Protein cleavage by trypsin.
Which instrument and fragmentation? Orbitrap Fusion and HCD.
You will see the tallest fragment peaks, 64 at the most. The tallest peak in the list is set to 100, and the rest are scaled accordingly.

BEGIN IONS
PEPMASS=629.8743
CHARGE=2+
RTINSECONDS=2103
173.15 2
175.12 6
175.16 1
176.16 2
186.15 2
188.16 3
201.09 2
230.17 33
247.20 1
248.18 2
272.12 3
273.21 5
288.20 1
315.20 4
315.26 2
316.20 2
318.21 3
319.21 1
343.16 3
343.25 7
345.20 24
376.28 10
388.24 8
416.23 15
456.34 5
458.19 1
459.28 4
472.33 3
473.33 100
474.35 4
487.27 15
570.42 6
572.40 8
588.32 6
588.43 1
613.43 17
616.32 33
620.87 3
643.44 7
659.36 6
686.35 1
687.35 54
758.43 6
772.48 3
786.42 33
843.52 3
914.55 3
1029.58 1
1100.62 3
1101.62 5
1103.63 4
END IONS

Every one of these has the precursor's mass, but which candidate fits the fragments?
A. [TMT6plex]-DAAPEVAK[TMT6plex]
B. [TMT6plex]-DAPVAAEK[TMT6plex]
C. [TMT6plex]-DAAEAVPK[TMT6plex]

Candidate C: [TMT6plex]-DAAEAVPK[TMT6plex].

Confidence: high
Ions assigned:
  473.33 y2+
  687.35 b5+
  230.17 intact tag
  616.32 b4+
  786.42 b6+
  345.20 b1+
  416.23 b2+
  487.27 b3+
  376.28 y1+
  388.24 a2+
  572.40 y3+
  643.44 y4+
  758.43 a6+
  588.32 a4+
  659.36 a5+
  459.28 a3+
  772.48 y5+
  272.12 internal-AAE
  914.55 y7+
  620.87 precursor-H2O++
  843.52 y6+
  343.16 internal-AAEA
  201.09 internal-AE